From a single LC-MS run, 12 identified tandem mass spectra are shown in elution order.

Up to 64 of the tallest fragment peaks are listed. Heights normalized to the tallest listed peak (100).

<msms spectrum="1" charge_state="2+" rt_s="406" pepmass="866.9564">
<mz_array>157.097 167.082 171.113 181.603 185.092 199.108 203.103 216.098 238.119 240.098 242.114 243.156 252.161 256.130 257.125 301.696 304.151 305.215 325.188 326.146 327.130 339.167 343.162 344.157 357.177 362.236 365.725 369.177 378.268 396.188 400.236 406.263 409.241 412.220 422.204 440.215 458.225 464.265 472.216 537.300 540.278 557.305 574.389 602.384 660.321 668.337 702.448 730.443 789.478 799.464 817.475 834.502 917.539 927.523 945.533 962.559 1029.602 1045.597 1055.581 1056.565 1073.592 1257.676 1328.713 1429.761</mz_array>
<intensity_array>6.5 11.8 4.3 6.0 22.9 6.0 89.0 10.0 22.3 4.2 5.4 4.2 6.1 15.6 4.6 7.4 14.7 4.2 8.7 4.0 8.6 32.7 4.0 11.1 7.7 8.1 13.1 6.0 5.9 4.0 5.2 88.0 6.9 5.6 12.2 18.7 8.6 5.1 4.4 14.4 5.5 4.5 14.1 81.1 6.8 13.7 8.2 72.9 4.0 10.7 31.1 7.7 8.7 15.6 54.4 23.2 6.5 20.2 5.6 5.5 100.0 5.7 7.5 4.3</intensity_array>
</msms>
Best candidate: (tmtpro)-TPVQSQQPSATTPS - confident, 99%
Fragment ions: 203.103 -> y2 | 304.151 -> y3 | 660.321 -> y7 | 406.263 -> b1 | 602.384 -> b3 | 730.443 -> b4 | 817.475 -> b5 | 945.533 -> b6 | 1073.592 -> b7 | 1257.676 -> b9 | 1328.713 -> b10 | 1429.761 -> b11 | 185.092 -> y2-H2O | 458.225 -> y5-H2O | 799.464 -> b5-H2O | 927.523 -> b6-H2O | 1055.581 -> b7-H2O | 1056.565 -> b7-NH3 | 378.268 -> a1 | 574.389 -> a3 | 702.448 -> a4 | 789.478 -> a5 | 917.539 -> a6 | 1045.597 -> a7 | 171.113 -> int TP-CO | 199.108 -> int TP | 216.098 -> int QS | 238.119 -> int PSA-H2O | 256.130 -> int PSA | 257.125 -> int QQ | 325.188 -> int PVQ | 326.146 -> int QSQ-H2O | 344.157 -> int QSQ | 357.177 -> int PSAT | 412.220 -> int PVQS | 472.216 -> int QSQQ | 540.278 -> int PVQSQ | 668.337 -> int PVQSQQ | 305.215 -> whole tag

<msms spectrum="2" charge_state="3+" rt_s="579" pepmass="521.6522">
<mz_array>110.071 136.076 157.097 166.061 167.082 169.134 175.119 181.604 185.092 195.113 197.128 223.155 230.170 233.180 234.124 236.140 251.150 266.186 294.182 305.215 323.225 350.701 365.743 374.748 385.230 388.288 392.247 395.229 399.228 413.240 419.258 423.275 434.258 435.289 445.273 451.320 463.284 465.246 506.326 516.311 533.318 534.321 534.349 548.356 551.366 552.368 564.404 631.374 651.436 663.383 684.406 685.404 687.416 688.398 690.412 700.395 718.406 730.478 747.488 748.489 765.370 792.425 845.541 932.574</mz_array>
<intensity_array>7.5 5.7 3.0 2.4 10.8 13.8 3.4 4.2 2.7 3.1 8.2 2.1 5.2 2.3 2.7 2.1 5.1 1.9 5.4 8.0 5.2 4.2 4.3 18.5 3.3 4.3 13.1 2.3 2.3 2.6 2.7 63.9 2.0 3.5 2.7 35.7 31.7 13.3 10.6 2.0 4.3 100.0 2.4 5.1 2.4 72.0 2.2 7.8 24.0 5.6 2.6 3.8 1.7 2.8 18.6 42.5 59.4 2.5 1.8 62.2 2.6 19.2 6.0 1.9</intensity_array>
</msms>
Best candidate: (tmtpro)-SAAPSPPVTK(tmtpro) - confident, 99%
Fragment ions: 451.320 -> y1 | 552.368 -> y2 | 651.436 -> y3 | 748.489 -> y4 | 374.748 -> y4++ | 845.541 -> y5 | 423.275 -> y5++ | 932.574 -> y6 | 392.247 -> b1 | 463.284 -> b2 | 534.321 -> b3 | 631.374 -> b4 | 718.406 -> b5 | 730.478 -> y4-H2O | 365.743 -> y4-H2O++ | 445.273 -> b2-H2O | 516.311 -> b3-H2O | 700.395 -> b5-H2O | 435.289 -> a2 | 506.326 -> a3 | 690.412 -> a5 | 157.097 -> int PS-CO | 167.082 -> int PS-H2O | 169.134 -> int PV-CO | 185.092 -> int PS | 195.113 -> int PP | 197.128 -> int PV | 294.182 -> int PPV | 395.229 -> int PPVT | 305.215 -> whole tag

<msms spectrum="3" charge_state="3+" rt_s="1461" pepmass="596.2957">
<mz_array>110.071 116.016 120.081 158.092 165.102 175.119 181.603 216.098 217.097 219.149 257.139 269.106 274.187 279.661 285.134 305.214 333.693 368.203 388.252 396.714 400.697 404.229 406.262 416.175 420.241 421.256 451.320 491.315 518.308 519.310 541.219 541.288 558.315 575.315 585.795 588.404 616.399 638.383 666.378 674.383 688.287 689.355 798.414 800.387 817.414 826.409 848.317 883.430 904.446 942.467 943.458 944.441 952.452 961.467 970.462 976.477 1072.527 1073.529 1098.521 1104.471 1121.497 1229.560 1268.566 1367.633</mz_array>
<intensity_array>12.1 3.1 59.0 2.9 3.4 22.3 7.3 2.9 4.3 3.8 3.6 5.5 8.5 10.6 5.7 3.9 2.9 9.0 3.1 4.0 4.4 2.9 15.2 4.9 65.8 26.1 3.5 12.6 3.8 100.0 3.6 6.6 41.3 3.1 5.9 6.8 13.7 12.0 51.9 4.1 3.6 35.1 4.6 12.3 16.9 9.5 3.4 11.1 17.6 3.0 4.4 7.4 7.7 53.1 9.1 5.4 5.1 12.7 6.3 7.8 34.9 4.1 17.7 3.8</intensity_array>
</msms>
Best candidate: (tmtpro)-DVFC(cam)GSQMHFVR - confident, 99%
Fragment ions: 175.119 -> y1 | 274.187 -> y2 | 421.256 -> y3 | 558.315 -> y4 | 279.661 -> y4++ | 689.355 -> y5 | 817.414 -> y6 | 904.446 -> y7 | 961.467 -> y8 | 1121.497 -> y9 | 1268.566 -> y10 | 1367.633 -> y11 | 420.241 -> b1 | 519.310 -> b2 | 666.378 -> b3 | 826.409 -> b4 | 883.430 -> b5 | 970.462 -> b6 | 1098.521 -> b7 | 1229.560 -> b8 | 158.092 -> y1-NH3 | 404.229 -> y3-NH3 | 541.288 -> y4-NH3 | 800.387 -> y6-NH3 | 400.697 -> y6-NH3++ | 943.458 -> y8-H2O | 944.441 -> y8-NH3 | 1104.471 -> y9-NH3 | 952.452 -> b6-H2O | 491.315 -> a2 | 638.383 -> a3 | 798.414 -> a4 | 942.467 -> a6 | 216.098 -> int SQ | 257.139 -> int HF-CO | 269.106 -> int MH | 285.134 -> int HF | 416.175 -> int MHF | 110.071 -> imm H | 120.081 -> imm F | 305.214 -> whole tag

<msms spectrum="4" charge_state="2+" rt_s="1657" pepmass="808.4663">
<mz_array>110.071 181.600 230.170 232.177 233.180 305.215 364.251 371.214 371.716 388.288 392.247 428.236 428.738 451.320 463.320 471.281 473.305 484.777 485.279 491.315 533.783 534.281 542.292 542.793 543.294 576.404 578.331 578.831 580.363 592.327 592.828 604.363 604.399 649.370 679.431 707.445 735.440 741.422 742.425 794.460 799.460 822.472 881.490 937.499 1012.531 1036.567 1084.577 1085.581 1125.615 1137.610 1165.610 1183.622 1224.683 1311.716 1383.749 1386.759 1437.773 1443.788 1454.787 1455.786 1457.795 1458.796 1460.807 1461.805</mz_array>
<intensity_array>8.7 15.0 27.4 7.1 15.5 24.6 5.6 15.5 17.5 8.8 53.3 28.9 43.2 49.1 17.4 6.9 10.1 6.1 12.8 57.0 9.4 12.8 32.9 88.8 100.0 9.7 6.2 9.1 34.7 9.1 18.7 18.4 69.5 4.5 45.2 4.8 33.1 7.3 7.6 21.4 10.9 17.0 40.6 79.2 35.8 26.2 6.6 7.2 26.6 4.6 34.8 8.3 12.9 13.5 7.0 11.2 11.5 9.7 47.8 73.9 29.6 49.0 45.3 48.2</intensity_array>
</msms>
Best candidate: (tmtpro)-SVLMSDVEK(tmtpro) - confident, 99%
Fragment ions: 451.320 -> y1 | 580.363 -> y2 | 679.431 -> y3 | 794.460 -> y4 | 881.490 -> y5 | 1012.531 -> y6 | 1125.615 -> y7 | 1224.683 -> y8 | 392.247 -> b1 | 491.315 -> b2 | 604.399 -> b3 | 735.440 -> b4 | 822.472 -> b5 | 937.499 -> b6 | 1036.567 -> b7 | 1165.610 -> b8 | 473.305 -> b2-H2O | 364.251 -> a1 | 463.320 -> a2 | 576.404 -> a3 | 707.445 -> a4 | 1137.610 -> a8 | 799.460 -> precursor-H2O++ | 305.215 -> whole tag

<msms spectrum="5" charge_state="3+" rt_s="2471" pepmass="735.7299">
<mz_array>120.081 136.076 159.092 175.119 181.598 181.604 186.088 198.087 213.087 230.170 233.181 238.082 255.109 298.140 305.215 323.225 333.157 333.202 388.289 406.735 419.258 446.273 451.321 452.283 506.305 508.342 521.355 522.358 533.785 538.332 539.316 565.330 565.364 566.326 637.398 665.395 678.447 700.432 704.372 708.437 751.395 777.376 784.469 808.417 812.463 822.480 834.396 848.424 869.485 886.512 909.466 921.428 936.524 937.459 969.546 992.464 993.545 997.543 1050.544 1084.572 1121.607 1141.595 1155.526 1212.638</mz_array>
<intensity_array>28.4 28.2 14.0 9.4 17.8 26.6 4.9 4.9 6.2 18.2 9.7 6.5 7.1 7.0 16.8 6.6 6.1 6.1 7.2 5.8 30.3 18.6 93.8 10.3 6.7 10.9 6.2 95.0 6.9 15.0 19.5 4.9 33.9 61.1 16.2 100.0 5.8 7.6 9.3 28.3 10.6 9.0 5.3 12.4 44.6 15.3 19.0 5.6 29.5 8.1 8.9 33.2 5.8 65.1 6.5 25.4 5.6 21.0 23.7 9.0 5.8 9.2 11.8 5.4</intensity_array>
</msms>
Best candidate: (tmtpro)-NFVFGQSGAGNNWAK(tmtpro) - confident, 99%
Fragment ions: 451.321 -> y1 | 522.358 -> y2 | 708.437 -> y3 | 822.480 -> y4 | 936.524 -> y5 | 993.545 -> y6 | 1121.607 -> y8 | 419.258 -> b1 | 566.326 -> b2 | 665.395 -> b3 | 812.463 -> b4 | 869.485 -> b5 | 997.543 -> b6 | 1084.572 -> b7 | 1141.595 -> b8 | 1212.638 -> b9 | 538.332 -> a2 | 637.398 -> a3 | 784.469 -> a4 | 969.546 -> a6 | 186.088 -> int GQ | 333.157 -> int FGQ | 120.081 -> imm F | 159.092 -> imm W | 305.215 -> whole tag

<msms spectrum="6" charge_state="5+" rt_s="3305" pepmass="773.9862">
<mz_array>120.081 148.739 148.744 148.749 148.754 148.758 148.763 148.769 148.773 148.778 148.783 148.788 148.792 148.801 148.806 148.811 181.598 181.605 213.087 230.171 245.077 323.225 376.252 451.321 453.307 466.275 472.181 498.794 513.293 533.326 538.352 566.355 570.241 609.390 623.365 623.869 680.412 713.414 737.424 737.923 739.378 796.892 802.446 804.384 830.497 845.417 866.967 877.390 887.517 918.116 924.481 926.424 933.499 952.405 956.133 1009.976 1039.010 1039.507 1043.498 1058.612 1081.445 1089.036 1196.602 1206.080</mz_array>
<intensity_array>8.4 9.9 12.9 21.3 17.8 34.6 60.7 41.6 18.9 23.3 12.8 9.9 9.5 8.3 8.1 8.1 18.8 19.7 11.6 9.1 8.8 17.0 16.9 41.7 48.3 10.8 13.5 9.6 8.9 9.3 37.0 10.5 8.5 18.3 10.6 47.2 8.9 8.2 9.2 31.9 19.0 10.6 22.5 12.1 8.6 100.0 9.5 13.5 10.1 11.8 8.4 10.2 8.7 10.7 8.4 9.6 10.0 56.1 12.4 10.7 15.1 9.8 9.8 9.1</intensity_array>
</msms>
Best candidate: (tmtpro)-APK(tmtpro)PEDIDEEDDDVPDLVENFDEASK(tmtpro) with a sodium ion in place of a proton (+21.982 Da); the site is not settled - probable, 90%
Fragment ions: 451.321 -> y1 | 538.352 -> y2 | 609.390 -> y3 | 739.378 -> y10++ | 796.892 -> y11++ | 845.417 -> y12++ | 1009.976 -> y15++ | 376.252 -> b1 | 453.307 -> b3++ | 566.355 -> b5++ | 623.869 -> b6++ | 680.412 -> b7++ | 737.923 -> b8++ | 802.446 -> b9++ | 866.967 -> b10++ | 924.481 -> b11++ | 1039.507 -> b13++ | 1089.036 -> b14++ | 213.087 -> int PD | 245.077 -> int ED | 570.241 -> int PEDID | 120.081 -> imm F

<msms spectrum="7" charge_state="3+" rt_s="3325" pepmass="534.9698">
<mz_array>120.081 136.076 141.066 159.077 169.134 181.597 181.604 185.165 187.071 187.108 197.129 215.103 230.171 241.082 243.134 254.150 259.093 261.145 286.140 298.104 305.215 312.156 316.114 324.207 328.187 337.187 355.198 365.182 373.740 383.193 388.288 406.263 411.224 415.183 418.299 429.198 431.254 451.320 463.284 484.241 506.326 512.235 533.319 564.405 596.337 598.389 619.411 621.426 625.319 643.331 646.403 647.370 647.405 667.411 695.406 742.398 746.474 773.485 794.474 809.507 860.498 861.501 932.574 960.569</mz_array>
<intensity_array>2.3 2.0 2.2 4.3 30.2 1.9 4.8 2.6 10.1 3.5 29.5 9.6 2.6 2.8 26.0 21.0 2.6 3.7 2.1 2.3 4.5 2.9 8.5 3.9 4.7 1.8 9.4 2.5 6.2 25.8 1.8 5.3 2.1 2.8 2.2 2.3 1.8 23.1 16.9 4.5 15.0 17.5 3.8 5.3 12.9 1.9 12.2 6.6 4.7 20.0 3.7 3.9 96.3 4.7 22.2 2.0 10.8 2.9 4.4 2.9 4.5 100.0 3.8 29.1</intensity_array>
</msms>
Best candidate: (tmtpro)-TGAIVDVPVGEEL - confident, 99%
Fragment ions: 261.145 -> y2 | 643.331 -> y6 | 742.398 -> y7 | 406.263 -> b1 | 463.284 -> b2 | 647.405 -> b4 | 746.474 -> b5 | 861.501 -> b6 | 960.569 -> b7 | 243.134 -> y2-H2O | 429.198 -> y4-H2O | 625.319 -> y6-H2O | 506.326 -> a3 | 619.411 -> a4 | 932.574 -> a7 | 159.077 -> int GE-CO | 169.134 -> int VP-CO | 187.071 -> int GE | 187.108 -> int VD-CO | 197.129 -> int VP | 215.103 -> int VD | 241.082 -> int EE-H2O | 254.150 -> int PVG | 259.093 -> int EE | 286.140 -> int VGE | 298.104 -> int GEE-H2O | 312.156 -> int DVP | 316.114 -> int GEE | 328.187 -> int IVD | 383.193 -> int PVGE | 411.224 -> int VDVP | 415.183 -> int VGEE | 512.235 -> int PVGEE | 305.215 -> whole tag

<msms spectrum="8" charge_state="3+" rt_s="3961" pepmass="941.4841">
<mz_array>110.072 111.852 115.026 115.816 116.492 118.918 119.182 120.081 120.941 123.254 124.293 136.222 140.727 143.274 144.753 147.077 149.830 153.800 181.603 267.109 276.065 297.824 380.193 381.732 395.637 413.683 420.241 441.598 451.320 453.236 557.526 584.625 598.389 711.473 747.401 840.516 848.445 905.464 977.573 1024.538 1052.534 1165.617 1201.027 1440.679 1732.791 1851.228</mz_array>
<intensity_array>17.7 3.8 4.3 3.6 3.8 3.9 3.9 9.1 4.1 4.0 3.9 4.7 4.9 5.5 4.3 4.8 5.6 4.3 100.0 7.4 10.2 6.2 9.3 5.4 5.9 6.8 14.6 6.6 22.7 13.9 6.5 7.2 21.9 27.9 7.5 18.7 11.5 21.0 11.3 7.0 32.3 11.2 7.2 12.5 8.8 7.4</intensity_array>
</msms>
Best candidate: (tmtpro)-DLNSNGFIC(cam)DYELHELFK(tmtpro) - confident, 99%
Fragment ions: 451.320 -> y1 | 598.389 -> y2 | 711.473 -> y3 | 840.516 -> y4 | 977.573 -> y5 | 420.241 -> b1 | 848.445 -> b5 | 905.464 -> b6 | 1052.534 -> b7 | 1165.617 -> b8 | 1440.679 -> b10 | 1732.791 -> b12 | 1024.538 -> a7 | 267.109 -> int HE | 276.065 -> int C(cam)D | 380.193 -> int ELH | 110.072 -> imm H | 120.081 -> imm F

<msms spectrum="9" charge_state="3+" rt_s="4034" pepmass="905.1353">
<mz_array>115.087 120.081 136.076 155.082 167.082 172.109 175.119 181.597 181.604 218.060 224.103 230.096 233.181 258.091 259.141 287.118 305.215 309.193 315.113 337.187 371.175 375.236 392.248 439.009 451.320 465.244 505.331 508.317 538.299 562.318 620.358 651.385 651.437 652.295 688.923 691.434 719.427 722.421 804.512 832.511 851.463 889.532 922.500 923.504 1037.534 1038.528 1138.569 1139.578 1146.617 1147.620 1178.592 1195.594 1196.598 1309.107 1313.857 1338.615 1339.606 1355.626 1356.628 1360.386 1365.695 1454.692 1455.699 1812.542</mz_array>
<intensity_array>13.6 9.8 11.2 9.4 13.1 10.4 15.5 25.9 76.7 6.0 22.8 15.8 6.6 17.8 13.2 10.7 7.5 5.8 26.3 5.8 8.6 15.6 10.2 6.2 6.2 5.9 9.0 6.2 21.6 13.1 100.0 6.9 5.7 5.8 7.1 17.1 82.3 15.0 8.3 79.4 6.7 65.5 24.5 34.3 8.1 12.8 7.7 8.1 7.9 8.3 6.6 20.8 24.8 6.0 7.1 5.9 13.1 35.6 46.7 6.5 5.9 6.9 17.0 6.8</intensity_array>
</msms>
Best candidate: (tmtpro)-SLDVLGPC(cam)LVC(cam)GTDAEAIYVTR - confident, 99%
Fragment ions: 175.119 -> y1 | 375.236 -> y3 | 538.299 -> y4 | 651.385 -> y5 | 722.421 -> y6 | 851.463 -> y7 | 922.500 -> y8 | 1037.534 -> y9 | 1138.569 -> y10 | 1195.594 -> y11 | 1355.626 -> y12 | 1454.692 -> y13 | 392.248 -> b1 | 505.331 -> b2 | 620.358 -> b3 | 719.427 -> b4 | 832.511 -> b5 | 889.532 -> b6 | 1146.617 -> b8 | 259.141 -> y2-NH3 | 691.434 -> a4 | 804.512 -> a5 | 155.082 -> int GP | 218.060 -> int C(cam)G | 230.096 -> int PC(cam)-CO | 258.091 -> int PC(cam) | 315.113 -> int GPC(cam) | 371.175 -> int PC(cam)L | 136.076 -> imm Y | 305.215 -> whole tag | 1139.578 -> y10 M+1 | 1147.620 -> b8 M+1 | 1196.598 -> y11 M+1 | 1356.628 -> y12 M+1

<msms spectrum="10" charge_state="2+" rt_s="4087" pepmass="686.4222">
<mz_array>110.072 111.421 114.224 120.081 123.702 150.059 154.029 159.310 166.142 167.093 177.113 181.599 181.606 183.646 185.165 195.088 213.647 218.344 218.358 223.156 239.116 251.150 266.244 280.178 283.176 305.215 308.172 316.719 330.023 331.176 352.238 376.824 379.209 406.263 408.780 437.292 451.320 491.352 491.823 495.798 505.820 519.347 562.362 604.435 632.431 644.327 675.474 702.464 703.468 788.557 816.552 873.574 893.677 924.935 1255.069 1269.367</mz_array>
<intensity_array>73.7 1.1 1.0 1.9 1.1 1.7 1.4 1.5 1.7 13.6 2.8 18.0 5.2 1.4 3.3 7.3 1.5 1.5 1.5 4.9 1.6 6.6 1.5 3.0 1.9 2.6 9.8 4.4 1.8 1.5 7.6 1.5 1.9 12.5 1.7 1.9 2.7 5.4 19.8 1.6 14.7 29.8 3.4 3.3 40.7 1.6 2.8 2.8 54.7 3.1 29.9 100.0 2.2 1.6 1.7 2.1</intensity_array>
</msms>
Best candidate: (tmtpro)-TIIALGHLVM - confident, 99%
Fragment ions: 150.059 -> y1 | 406.263 -> b1 | 519.347 -> b2 | 632.431 -> b3 | 703.468 -> b4 | 816.552 -> b5 | 873.574 -> b6 | 505.820 -> b7++ | 562.362 -> b8++ | 491.352 -> a2 | 604.435 -> a3 | 675.474 -> a4 | 788.557 -> a5 | 167.093 -> int GH-CO | 195.088 -> int GH | 223.156 -> int HL-CO | 251.150 -> int HL | 308.172 -> int LGH | 379.209 -> int ALGH | 110.072 -> imm H | 305.215 -> whole tag

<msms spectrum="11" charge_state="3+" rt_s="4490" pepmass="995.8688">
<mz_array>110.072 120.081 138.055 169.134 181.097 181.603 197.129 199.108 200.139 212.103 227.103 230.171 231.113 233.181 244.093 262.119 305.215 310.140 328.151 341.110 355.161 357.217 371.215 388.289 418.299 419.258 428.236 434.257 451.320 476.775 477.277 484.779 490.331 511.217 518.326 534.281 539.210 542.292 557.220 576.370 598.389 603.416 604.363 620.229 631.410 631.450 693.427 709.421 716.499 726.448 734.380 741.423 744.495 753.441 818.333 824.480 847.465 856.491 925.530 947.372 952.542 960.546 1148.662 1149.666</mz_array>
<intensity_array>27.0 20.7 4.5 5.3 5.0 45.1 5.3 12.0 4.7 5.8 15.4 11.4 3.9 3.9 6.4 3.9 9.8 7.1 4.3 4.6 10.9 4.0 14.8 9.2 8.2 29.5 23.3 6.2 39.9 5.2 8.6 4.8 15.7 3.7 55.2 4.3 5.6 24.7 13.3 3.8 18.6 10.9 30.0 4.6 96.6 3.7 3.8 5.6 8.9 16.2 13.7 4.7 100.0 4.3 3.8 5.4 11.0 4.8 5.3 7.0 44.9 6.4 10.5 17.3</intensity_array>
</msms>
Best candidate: (tmtpro)-NVLIPTEGGDFNEFPVPEQFK(tmtpro) - probable, 90%
Fragment ions: 451.320 -> y1 | 598.389 -> y2 | 726.448 -> y3 | 952.542 -> y5 | 476.775 -> y5++ | 1148.662 -> y7 | 419.258 -> b1 | 518.326 -> b2 | 631.410 -> b3 | 744.495 -> b4 | 709.421 -> y3-NH3 | 490.331 -> a2 | 603.416 -> a3 | 716.499 -> a4 | 169.134 -> int PV-CO | 181.097 -> int PT-H2O | 197.129 -> int PV | 199.108 -> int PT | 227.103 -> int PE | 244.093 -> int NE | 262.119 -> int FN | 310.140 -> int PTE-H2O | 328.151 -> int PTE | 355.161 -> int PEQ | 557.220 -> int PTEGGD | 120.081 -> imm F | 305.215 -> whole tag

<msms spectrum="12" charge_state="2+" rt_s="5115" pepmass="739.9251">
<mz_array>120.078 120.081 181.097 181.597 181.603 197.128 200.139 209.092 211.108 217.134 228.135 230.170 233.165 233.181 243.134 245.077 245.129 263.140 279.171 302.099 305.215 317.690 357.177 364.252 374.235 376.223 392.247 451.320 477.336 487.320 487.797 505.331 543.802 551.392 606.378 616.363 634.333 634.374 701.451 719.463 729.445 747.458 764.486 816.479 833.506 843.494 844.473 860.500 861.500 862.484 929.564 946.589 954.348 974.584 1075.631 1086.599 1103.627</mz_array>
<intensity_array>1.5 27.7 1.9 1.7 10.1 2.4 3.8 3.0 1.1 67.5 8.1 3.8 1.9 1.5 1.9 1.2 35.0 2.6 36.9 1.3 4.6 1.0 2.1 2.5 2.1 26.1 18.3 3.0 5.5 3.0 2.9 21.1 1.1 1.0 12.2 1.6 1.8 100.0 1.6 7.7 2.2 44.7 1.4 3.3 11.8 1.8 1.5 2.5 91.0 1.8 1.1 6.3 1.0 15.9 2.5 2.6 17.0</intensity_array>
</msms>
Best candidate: (tmtpro)-SLEINIEPFL - confident, 99%
Fragment ions: 279.171 -> y2 | 376.223 -> y3 | 392.247 -> b1 | 505.331 -> b2 | 634.374 -> b3 | 747.458 -> b4 | 861.500 -> b5 | 974.584 -> b6 | 1103.627 -> b7 | 487.320 -> b2-H2O | 616.363 -> b3-H2O | 729.445 -> b4-H2O | 843.494 -> b5-H2O | 844.473 -> b5-NH3 | 1086.599 -> b7-NH3 | 364.252 -> a1 | 477.336 -> a2 | 606.378 -> a3 | 719.463 -> a4 | 833.506 -> a5 | 946.589 -> a6 | 1075.631 -> a7 | 200.139 -> int IN-CO | 217.134 -> int PF-CO | 228.135 -> int IN | 243.134 -> int LE | 245.129 -> int PF | 357.177 -> int EIN | 120.081 -> imm F | 305.215 -> whole tag

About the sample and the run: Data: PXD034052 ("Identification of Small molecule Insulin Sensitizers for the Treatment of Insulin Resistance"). The sample under study is from Mus musculus. Sample conditions: multiplex: pooled TMTpro-16plex channels of mixed experimental conditions. The sample was digested using trypsin. Fragmentation was carried out by HCD, with Orbitrap Eclipse as the instrument.